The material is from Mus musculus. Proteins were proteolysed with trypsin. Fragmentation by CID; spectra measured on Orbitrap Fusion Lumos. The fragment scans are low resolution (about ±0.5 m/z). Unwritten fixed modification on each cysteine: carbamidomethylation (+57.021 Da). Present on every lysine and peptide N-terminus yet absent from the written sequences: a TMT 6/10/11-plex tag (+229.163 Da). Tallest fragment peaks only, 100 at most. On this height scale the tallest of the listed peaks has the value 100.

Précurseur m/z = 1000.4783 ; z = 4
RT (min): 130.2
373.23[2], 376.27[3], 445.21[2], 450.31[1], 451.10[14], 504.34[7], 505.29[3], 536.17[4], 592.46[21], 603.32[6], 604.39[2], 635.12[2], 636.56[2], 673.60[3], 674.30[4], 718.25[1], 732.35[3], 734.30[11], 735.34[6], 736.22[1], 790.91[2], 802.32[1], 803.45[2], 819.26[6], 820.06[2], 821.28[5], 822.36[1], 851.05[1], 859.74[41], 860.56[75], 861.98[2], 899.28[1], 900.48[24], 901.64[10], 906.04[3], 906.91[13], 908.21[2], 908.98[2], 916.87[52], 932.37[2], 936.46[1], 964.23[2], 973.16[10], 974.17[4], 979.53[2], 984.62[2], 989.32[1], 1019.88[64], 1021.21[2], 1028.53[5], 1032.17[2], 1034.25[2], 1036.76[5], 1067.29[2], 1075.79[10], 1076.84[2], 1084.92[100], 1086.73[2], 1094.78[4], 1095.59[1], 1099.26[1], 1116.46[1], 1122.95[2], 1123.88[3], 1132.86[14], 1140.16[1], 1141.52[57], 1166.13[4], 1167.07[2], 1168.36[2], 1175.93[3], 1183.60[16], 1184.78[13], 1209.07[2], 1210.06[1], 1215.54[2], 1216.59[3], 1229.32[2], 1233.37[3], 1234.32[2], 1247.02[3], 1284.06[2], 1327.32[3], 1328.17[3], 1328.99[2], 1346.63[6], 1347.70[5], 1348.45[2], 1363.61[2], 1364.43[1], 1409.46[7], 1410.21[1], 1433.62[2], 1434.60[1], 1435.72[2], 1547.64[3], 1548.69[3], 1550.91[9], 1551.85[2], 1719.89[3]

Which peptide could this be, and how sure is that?
EEFVSSQM(ox)YSTNYDQILPDCYPWPAEVQK
Estimated confidence: 0.99

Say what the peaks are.
376.27 -> y1, 451.10 -> y6++, 504.34 -> y2, 505.29 -> y2 isotope, 592.46 -> y8++ or b8++, 603.32 -> y3, 604.39 -> y3 isotope, 635.12 -> b3, 732.35 -> y4, 734.30 -> b4, 735.34 -> b4 isotope, 821.28 -> b5, 822.36 -> b5 isotope, 859.74 -> y12++, 900.48 -> y6, 901.64 -> y6 isotope, 916.87 -> y13++, 973.16 -> y14++, 1075.79 -> b16-H2O++ or b16-NH3++, 1084.92 -> b16++, 1094.78 -> y16++, 1141.52 -> b17++, 1175.93 -> y17++, 1183.60 -> y8, 1184.78 -> y8 isotope, 1247.02 -> b19++